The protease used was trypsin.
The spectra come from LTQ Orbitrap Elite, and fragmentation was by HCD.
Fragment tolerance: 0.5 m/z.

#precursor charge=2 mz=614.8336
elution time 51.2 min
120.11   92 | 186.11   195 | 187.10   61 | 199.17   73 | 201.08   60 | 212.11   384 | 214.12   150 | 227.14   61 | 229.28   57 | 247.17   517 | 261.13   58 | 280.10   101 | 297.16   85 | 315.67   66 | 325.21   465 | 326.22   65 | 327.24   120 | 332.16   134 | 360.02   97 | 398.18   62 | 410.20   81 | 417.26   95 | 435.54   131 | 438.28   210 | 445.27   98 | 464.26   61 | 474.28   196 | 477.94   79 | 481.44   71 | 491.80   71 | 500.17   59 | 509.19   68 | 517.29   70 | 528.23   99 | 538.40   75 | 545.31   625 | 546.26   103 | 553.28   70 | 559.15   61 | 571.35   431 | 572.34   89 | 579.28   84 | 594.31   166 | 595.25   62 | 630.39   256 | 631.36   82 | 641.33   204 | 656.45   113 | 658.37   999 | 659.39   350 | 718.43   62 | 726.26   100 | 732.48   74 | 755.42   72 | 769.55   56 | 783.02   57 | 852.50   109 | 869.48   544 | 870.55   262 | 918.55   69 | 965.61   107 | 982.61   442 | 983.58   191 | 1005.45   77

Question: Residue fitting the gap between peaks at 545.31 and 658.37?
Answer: A residue mass of 113.08, that of leucine or isoleucine (L/I), matches the observed gap of 113.06.

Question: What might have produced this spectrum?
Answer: NVLM(ox)AIPNIID
ID confidence: almost certain, 99%

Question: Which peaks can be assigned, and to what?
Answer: 186.11 (a2), 214.12 (b2), 247.17 (y2), 327.24 (b3), 474.28 (b4 or y4), 517.29 (a5), 528.23 (b5-NH3), 545.31 (b5), 546.26 (b5 isotope), 553.28 (y5-H2O), 571.35 (y5), 572.34 (y5 isotope), 630.39 (a6), 641.33 (b6-NH3), 658.37 (b6), 659.39 (b6 isotope), 852.50 (b8-NH3), 869.48 (b8), 870.55 (b8 isotope), 965.61 (b9-NH3), 982.61 (b9), 983.58 (b9 isotope)

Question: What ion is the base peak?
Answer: Identity of m/z 658.37: b6 - the first 6 residues (NVLMAI), charge 1+.